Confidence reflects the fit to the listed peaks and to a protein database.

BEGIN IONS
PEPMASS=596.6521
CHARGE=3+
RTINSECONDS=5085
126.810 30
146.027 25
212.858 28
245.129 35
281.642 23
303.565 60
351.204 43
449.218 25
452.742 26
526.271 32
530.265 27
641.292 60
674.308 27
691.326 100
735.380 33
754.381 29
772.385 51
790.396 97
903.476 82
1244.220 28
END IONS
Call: EPGLFDLIIVNDSLDK, 0.90
Elemental formula: C81H130N18O27 | Precursor mass error: -0.5 ppm | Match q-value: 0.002 | Protein: Guanylate kinase (GUK1, P46195) | Species: Bos taurus | Observed mass: 1786.934 Da | Order taken from the database: E1-L7, N11-K16
Peak labels:
691.326  y6
790.396  y7
903.476  y8
772.385  b7
674.308  y6-NH3
526.271  b5-H2O
641.292  b6-H2O
754.381  b7-H2O
530.265  int. PGLFD

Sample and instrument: Source organism: Bos taurus. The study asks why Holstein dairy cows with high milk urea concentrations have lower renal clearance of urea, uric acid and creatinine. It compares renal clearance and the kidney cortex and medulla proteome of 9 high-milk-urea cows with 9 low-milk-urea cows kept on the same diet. Experimental condition: strain: German Holstein; material: kidney cortex and medulla; medium: total mixed ration, 15% crude protein. The digesting enzyme was trypsin. Instrument used: Q Exactive HF.